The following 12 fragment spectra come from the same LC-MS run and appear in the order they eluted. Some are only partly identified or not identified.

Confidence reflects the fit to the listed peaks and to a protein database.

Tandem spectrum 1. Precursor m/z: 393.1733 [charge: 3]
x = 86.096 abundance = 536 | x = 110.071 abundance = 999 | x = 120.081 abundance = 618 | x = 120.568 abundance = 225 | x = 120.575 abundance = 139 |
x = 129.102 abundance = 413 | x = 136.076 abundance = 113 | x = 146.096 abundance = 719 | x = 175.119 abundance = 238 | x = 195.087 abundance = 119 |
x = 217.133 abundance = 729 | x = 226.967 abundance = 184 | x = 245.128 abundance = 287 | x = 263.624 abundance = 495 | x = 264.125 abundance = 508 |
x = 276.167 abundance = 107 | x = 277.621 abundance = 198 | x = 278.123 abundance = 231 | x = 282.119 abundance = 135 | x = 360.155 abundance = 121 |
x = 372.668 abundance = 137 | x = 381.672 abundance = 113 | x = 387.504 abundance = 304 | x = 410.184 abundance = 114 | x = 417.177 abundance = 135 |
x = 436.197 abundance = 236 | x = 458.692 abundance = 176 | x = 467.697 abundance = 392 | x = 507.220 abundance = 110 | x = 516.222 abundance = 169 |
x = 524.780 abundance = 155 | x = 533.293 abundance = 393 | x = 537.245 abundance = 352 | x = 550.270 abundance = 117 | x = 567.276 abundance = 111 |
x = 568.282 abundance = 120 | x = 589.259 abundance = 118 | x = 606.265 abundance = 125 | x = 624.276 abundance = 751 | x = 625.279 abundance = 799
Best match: [Delta:H(2)C(2)]-FADGHSTC[Carbamidomethyl]TR
Confidence in the match: very likely
Close rivals: nothing close
Annotated peaks:
- 110.07: immonium H
- 120.08: immonium F
- 146.10: a1
- 175.12: y1
- 195.09: internal GH
- 217.13: a2
- 245.13: b2
- 276.17: y2
- 277.62: b5(2+)
- 282.12: internal GHS
- 360.16: b3
- 417.18: b4
- 436.20: y3
- 537.25: y4
- 589.26: p(2+)
- 606.27: y5-H2O
- 624.28: y5

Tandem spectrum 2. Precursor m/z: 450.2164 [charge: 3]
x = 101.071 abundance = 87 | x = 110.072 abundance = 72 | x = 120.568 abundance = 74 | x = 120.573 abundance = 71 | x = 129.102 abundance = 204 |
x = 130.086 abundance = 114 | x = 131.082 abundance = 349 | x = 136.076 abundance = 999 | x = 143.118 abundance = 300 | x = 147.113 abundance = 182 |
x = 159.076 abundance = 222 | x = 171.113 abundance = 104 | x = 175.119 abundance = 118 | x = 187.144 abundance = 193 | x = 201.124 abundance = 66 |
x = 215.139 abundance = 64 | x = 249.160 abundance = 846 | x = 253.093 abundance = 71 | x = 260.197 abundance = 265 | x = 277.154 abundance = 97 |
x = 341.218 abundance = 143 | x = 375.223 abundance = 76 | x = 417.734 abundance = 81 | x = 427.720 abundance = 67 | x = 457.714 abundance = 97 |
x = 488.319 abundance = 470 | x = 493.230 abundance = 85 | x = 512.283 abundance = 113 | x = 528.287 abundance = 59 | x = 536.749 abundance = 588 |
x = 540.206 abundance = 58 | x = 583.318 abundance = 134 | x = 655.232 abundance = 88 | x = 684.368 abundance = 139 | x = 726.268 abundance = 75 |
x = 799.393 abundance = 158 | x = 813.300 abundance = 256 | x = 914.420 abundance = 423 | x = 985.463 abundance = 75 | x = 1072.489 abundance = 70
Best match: YISADDTAHDLK
Confidence in the match: near certain
Close rivals: nothing close
Annotated peaks:
- 110.07: immonium H
- 129.10: y1-H2O
- 130.09: y1-NH3
- 131.08: internal SA-CO
- 136.08: immonium Y
- 147.11: y1
- 159.08: internal SA
- 201.12: internal IS
- 249.16: a2
- 253.09: internal HD
- 260.20: y2
- 277.15: b2
- 375.22: y3
- 457.71: y8(2+)
- 493.23: y9(2+)
- 512.28: y4
- 536.75: y10(2+)
- 583.32: y5
- 684.37: y6
- 799.39: y7
- 914.42: y8
- 985.46: y9
- 1072.49: y10

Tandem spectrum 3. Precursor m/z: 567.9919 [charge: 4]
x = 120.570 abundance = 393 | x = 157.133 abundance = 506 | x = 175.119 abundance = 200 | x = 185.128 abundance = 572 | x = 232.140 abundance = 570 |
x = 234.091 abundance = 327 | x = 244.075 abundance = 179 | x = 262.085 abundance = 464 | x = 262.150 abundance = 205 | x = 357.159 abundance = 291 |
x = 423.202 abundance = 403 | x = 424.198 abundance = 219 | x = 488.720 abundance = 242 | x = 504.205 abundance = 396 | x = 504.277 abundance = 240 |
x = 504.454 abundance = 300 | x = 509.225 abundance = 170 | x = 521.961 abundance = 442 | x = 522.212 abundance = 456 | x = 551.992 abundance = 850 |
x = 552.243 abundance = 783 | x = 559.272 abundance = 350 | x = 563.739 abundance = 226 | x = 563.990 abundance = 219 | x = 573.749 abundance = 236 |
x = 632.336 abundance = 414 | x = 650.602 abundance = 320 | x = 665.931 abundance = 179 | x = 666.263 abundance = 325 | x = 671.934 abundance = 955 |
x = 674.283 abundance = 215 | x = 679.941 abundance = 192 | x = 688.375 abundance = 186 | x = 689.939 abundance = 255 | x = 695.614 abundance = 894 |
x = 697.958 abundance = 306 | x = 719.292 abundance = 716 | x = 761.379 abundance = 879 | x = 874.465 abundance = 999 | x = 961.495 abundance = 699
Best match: LAAPVEVEEM[Oxidation]EGDNNRNDGR + a calcium ion in place of two protons (+37.947 Da) (site open)
Confidence in the match: toss-up
Close rivals: nothing close
Annotated peaks:
- 157.13: a2
- 175.12: y1
- 185.13: b2
- 232.14: y2
- 423.20: y7(2+)
- 504.21: y17(4+)
- 504.45: y17(4+) 13C
- 509.23: y9(2+)
- 521.96: y18(4+)
- 522.21: y18(4+) 13C
- 551.99: p-CH4SO(4+)
- 552.24: p-CH4SO(4+) 13C
- 563.74: p-NH3(4+)
- 563.99: p-NH3(4+) 13C
- 573.75: y10(2+)
- 671.93: y17(3+)
- 695.61: y18(3+)
- 719.29: y19(3+)

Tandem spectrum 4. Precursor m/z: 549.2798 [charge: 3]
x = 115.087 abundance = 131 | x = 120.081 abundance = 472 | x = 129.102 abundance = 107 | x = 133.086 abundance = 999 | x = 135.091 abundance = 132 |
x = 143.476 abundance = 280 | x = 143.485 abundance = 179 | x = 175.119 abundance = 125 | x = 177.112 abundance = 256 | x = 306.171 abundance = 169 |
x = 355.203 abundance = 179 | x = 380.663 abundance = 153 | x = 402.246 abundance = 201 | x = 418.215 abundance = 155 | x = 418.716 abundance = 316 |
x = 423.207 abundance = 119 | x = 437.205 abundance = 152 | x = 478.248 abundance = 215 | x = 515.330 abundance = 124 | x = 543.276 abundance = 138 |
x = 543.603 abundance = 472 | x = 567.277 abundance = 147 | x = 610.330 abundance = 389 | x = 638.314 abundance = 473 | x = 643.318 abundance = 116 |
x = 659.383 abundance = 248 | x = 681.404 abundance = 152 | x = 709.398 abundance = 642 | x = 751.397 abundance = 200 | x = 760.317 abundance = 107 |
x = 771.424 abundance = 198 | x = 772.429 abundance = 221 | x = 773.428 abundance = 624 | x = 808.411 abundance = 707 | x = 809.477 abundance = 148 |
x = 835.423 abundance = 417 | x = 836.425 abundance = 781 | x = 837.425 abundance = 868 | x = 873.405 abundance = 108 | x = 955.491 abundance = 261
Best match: [Acetyl]-HRYC[Carbamidomethyl]TLNGSILNR
Confidence in the match: long shot
Close rivals: nothing close
Annotated peaks:
- 175.12: y1
- 380.66: b5(2+)
- 402.25: y3
- 437.21: b6(2+)
- 515.33: y4
- 543.28: p-H2O(3+)
- 543.60: p-NH3(3+)
- 659.38: y6
- 760.32: b5
- 773.43: y7
- 873.41: b6

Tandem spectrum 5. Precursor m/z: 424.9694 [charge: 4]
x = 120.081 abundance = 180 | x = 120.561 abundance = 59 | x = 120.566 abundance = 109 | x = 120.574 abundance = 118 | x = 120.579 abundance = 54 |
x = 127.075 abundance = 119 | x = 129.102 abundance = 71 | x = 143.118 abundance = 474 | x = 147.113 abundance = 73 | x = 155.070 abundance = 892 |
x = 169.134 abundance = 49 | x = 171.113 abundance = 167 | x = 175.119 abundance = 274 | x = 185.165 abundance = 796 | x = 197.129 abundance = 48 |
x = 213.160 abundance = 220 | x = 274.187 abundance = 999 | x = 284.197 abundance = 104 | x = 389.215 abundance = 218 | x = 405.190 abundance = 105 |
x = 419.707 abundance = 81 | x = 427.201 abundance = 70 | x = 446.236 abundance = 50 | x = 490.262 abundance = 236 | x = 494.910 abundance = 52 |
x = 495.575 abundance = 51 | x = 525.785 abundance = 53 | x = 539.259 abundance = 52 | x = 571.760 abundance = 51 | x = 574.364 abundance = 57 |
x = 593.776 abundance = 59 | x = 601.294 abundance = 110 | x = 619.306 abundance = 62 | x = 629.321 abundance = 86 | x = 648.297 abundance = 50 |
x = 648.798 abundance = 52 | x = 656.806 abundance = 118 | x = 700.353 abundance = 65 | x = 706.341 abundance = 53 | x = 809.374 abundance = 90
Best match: LVAVQSM[Oxidation]VPLETDVR plus an aluminium ion in place of three protons (+23.958 Da), site not determined
Confidence in the match: very likely
Close rivals: nothing close
Annotated peaks:
- 143.12: internal VA-CO
- 169.13: internal VP-CO
- 171.11: internal VA
- 175.12: y1
- 185.17: a2
- 197.13: internal VP
- 213.16: b2
- 274.19: y2
- 284.20: b3
- 389.22: y3
- 427.20: y7(2+)
- 490.26: y4
- 593.78: y10(2+)
- 648.80: y11-H2O(2+)

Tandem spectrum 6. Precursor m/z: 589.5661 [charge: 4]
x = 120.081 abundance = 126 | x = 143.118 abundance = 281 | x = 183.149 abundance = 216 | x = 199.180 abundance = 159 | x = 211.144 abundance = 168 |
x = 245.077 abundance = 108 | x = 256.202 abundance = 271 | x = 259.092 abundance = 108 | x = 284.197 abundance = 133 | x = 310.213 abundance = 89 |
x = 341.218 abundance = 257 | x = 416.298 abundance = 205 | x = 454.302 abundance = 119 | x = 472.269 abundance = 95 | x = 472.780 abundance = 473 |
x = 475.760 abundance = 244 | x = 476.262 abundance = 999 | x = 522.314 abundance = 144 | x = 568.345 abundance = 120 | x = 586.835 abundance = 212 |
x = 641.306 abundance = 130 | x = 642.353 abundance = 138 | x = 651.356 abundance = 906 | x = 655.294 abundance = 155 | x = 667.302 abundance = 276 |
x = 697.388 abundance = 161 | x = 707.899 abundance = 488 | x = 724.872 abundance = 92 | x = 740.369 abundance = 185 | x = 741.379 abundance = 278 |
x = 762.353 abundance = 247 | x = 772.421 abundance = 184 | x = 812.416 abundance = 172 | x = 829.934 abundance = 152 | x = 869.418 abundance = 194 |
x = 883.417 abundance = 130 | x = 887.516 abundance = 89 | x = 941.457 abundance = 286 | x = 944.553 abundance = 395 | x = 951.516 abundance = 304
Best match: [Carbamidomethyl]-ILGLNEDEIEEVPSKTDLRK
Confidence in the match: likely
Close rivals: nothing close
Annotated peaks:
- 143.12: a1
- 245.08: internal ED
- 256.20: a2
- 259.09: internal EE
- 284.20: b2
- 341.22: b3
- 416.30: y3
- 454.30: b4
- 472.27: y12(3+)
- 472.78: y8(2+)
- 522.31: y9(2+)
- 568.35: b5
- 586.84: y10(2+)
- 642.35: y11-H2O(2+)
- 651.36: y11(2+)
- 697.39: b6
- 707.90: y12(2+)
- 772.42: y13(2+)
- 812.42: b7
- 829.93: y14(2+)
- 941.46: b8
- 944.55: y8

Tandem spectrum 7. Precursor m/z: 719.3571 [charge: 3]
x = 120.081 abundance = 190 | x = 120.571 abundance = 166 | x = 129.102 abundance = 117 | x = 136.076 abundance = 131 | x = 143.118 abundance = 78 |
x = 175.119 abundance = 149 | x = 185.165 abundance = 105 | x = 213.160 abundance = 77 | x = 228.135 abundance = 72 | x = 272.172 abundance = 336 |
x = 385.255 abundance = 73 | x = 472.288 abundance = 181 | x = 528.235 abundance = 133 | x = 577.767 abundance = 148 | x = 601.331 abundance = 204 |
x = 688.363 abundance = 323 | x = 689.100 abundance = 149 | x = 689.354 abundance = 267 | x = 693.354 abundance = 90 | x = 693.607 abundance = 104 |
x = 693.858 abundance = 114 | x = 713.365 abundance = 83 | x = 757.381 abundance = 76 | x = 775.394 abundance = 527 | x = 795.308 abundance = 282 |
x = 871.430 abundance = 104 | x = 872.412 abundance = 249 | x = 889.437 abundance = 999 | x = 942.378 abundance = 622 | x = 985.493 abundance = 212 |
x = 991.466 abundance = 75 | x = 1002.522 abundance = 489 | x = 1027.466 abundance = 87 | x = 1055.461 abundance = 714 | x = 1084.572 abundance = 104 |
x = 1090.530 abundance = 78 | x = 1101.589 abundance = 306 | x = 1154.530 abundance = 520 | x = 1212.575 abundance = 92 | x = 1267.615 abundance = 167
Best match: RSW[Oxidation]M[Oxidation]SDFIVLNSSESLPR
Confidence in the match: long shot
Close rivals: nothing close
Annotated peaks:
- 120.08: immonium F
- 175.12: y1
- 185.17: internal IV-CO
- 213.16: internal IV
- 228.14: y4-NH3(2+)
- 272.17: y2
- 385.26: y3
- 472.29: y4
- 528.24: b8(2+)
- 577.77: b9(2+)
- 601.33: y5
- 688.36: y6
- 757.38: y7-H2O
- 775.39: y7
- 795.31: b6
- 871.43: y8-H2O
- 872.41: y8-NH3
- 889.44: y8
- 942.38: b7
- 985.49: y9-NH3
- 991.47: b17(2+)
- 1002.52: y9
- 1027.47: a8
- 1055.46: b8
- 1084.57: y10-NH3
- 1090.53: b9-CH4SO
- 1101.59: y10
- 1154.53: b9
- 1267.62: b10

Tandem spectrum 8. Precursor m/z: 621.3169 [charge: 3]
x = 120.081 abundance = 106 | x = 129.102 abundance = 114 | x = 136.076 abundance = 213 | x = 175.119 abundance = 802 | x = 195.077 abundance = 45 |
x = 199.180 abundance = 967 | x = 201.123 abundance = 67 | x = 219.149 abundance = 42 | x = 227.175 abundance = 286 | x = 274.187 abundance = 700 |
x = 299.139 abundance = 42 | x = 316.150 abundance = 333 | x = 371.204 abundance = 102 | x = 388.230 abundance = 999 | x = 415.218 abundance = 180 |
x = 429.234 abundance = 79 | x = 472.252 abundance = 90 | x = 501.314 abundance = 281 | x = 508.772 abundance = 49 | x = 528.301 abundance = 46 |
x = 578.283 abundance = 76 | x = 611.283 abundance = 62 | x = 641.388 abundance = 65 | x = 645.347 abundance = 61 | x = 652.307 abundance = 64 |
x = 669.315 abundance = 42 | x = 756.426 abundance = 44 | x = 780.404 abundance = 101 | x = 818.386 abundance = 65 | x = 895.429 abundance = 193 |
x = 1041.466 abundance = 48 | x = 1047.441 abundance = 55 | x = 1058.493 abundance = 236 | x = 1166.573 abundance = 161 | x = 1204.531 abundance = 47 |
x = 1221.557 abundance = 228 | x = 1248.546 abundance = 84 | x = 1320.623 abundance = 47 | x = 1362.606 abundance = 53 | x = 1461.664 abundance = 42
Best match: LLSDIVYYDKC[Trioxidation]LNVR
Confidence in the match: very likely
Close rivals: nothing close
Annotated peaks:
- 136.08: immonium Y
- 175.12: y1
- 199.18: a2
- 201.12: internal LS
- 227.18: b2
- 274.19: y2
- 316.15: internal LSD
- 371.20: y3-NH3
- 388.23: y3
- 415.22: internal SDIV
- 429.23: b4
- 501.31: y4
- 611.28: y9(2+)
- 641.39: b6
- 652.31: y5
- 780.40: y6
- 818.39: y13(2+)
- 895.43: y7
- 1041.47: y8-NH3
- 1058.49: y8
- 1204.53: y9-NH3
- 1221.56: y9
- 1320.62: y10

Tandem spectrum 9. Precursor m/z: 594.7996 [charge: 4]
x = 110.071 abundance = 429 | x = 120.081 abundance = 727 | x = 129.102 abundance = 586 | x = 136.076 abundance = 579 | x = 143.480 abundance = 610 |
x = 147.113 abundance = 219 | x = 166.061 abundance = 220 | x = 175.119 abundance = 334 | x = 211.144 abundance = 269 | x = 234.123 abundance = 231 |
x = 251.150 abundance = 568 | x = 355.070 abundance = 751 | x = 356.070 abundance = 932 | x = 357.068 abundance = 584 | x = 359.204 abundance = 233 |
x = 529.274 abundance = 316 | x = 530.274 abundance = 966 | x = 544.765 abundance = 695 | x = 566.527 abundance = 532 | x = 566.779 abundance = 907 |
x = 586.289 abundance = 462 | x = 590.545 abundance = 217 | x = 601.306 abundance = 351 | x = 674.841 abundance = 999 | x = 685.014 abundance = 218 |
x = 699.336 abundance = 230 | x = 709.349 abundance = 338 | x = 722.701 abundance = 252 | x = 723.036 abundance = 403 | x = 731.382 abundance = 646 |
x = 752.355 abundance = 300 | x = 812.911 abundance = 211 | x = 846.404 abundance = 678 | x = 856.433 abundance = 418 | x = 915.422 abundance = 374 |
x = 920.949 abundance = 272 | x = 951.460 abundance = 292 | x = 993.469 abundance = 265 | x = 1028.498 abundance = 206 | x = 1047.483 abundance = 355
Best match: IHGDLESYIFLHELD[Dehydrated]GDKHR
Confidence in the match: toss-up
Close rivals: IHGDLESYIFLHELDGD[Dehydrated]KHR, toss-up; IHGDLESYIFLHE[Dehydrated]LDGDKHR, long shot
Localization is not certain.
Annotated peaks (best match):
- 110.07: immonium H
- 120.08: immonium F
- 136.08: immonium Y
- 175.12: y1
- 251.15: b2
- 544.77: y9(2+)
- 566.53: y19(4+)
- 566.78: y19(4+) 13C
- 590.55: p-NH3(4+)
- 601.31: y10(2+)
- 674.84: y11(2+)
- 731.38: y12(2+)
- 752.36: b7
- 812.91: y13(2+)
- 856.43: y14(2+)
- 915.42: b8
- 920.95: y15(2+)
- 951.46: y8
- 1028.50: b9

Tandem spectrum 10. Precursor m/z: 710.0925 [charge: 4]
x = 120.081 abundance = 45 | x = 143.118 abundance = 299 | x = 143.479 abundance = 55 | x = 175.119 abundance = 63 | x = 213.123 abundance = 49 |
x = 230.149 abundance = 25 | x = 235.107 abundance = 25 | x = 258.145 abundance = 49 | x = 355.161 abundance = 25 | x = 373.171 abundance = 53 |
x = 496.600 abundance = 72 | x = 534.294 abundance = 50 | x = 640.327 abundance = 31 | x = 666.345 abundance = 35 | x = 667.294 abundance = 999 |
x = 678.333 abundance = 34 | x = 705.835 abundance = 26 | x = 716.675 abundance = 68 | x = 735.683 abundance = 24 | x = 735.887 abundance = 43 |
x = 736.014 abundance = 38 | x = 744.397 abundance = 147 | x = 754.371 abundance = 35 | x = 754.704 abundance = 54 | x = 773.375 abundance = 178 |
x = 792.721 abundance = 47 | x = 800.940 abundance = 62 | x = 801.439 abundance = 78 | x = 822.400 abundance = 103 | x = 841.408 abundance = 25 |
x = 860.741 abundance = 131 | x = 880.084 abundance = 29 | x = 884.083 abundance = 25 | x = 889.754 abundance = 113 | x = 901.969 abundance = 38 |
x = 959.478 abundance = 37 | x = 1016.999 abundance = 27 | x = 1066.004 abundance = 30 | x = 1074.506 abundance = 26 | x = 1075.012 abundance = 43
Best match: [Carbamidomethyl]-LSDFGLDDDSDLPEFNRFPPATRR
Confidence in the match: likely
Close rivals: nothing close
Annotated peaks:
- 120.08: immonium F
- 143.12: a1
- 175.12: y1
- 230.15: a2
- 258.15: b2
- 355.16: b3-H2O
- 373.17: b3
- 496.60: y12(3+)
- 534.29: y13(3+)
- 678.33: y17(3+)
- 705.84: p-NH3(4+)
- 716.68: y18(3+)
- 735.89: y12-NH3(2+)
- 744.40: y12(2+)
- 754.37: y19(3+)
- 754.70: y19(3+) 13C
- 773.38: y20(3+)
- 800.94: y13(2+)
- 801.44: y13(2+) 13C
- 822.40: y21(3+)
- 860.74: y22(3+)
- 889.75: y23(3+)
- 901.97: y15(2+)
- 959.48: y16(2+)
- 1017.00: y17(2+)
- 1066.00: y18-NH3(2+)
- 1074.51: y18(2+)
- 1075.01: y18(2+) 13C

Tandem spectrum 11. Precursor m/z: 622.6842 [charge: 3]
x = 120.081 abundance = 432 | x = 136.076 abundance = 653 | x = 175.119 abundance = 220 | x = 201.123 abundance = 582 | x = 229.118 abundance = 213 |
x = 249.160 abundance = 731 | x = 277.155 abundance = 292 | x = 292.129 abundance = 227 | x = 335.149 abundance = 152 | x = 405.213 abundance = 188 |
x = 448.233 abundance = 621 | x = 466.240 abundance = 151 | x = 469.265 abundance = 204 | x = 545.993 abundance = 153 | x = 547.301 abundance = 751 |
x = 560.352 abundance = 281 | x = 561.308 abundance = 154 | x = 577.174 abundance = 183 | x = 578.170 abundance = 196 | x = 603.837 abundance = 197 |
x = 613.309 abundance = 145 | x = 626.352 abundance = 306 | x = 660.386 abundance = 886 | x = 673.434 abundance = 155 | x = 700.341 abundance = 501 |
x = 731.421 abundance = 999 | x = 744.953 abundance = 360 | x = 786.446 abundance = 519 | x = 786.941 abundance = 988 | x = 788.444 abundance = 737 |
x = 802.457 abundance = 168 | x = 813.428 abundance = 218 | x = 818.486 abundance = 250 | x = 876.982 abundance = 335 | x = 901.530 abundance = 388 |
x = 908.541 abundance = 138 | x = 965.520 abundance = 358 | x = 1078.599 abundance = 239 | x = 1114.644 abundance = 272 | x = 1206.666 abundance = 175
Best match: IYQPLHNVLQLVIC[Carbamidomethyl]R
Confidence in the match: likely
Close rivals: nothing close
Annotated peaks:
- 136.08: immonium Y
- 175.12: y1
- 249.16: a2
- 277.16: b2
- 292.13: internal YQ
- 335.15: y2
- 405.21: b3
- 448.23: y3
- 547.30: y4
- 603.84: b10(2+)
- 626.35: y10(2+)
- 660.39: y5
- 731.42: y12(2+)
- 786.94: y13-NH3(2+)
- 788.44: y6
- 876.98: y14(2+)
- 901.53: y7
- 965.52: b8
- 1078.60: b9
- 1114.64: y9
- 1206.67: b10

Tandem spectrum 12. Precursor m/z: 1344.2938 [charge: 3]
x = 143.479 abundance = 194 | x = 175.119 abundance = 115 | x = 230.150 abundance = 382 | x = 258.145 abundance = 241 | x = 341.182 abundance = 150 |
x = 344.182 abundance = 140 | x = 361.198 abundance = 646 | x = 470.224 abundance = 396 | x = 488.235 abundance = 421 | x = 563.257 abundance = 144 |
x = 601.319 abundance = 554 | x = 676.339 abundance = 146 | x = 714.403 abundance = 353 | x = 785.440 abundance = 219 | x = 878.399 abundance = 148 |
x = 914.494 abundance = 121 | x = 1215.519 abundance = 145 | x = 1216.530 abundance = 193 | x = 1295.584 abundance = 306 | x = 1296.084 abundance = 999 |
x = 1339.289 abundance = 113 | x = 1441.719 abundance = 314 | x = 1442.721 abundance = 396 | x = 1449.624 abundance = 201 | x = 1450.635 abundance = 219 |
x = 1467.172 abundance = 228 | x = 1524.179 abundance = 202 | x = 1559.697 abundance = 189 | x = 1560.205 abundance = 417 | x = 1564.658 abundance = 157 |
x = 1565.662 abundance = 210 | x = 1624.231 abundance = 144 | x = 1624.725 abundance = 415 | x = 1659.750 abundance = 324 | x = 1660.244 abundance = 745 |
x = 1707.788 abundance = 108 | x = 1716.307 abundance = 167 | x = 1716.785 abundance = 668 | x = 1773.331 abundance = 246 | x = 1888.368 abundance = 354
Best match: [Carbamidomethyl]-SITEIIAEADNNIPSEQIDKDIDSFSSYSDISDWR
Confidence in the match: toss-up
Close rivals: nothing close
Annotated peaks:
- 175.12: y1
- 230.15: a2
- 258.15: b2
- 341.18: b3-H2O
- 344.18: internal ITE
- 361.20: y2
- 470.22: b4-H2O
- 488.24: b4
- 563.26: y4
- 601.32: b5
- 676.34: y5
- 714.40: b6
- 785.44: b7
- 878.40: y7
- 1215.52: y10
- 1216.53: y10 13C
- 1295.58: y22(2+)
- 1441.72: b13
- 1442.72: b13 13C
- 1449.62: y12
- 1450.64: y12 13C
- 1564.66: y13
- 1565.66: y13 13C

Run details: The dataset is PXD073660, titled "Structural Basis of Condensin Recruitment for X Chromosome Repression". Material from Caenorhabditis elegans was analysed. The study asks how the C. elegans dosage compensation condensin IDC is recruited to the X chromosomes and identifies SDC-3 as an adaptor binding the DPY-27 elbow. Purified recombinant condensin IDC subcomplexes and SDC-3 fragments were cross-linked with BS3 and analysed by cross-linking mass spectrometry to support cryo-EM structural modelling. Conditions of this sample: treatment: BS3 cross-linking; dose: 0.5 mM BS3; extract: in-gel trypsin digest of cross-linked bands. Digested with trypsin. Analysis was carried out on Orbitrap Ascend.